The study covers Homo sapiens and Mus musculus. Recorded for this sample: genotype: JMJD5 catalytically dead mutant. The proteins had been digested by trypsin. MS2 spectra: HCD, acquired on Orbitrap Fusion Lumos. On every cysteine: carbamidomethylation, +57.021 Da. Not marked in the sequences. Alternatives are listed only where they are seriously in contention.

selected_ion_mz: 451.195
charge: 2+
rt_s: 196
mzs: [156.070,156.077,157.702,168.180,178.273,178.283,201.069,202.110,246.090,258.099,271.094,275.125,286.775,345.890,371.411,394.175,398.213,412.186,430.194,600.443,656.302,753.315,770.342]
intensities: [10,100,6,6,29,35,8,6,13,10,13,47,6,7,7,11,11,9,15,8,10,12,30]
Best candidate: MNEEHNK [0.90]
Formula: C35H56N12O14S
Bonds covered: 3 of 6
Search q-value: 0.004
Precursor neutral mass: 900.375 Da
Order taken from the database: H5-K7
Fragment matches: 246.090 is b(2), 398.213 is y(3), 656.302 is y(5), 753.315 is y(6)-17, 770.342 is y(6)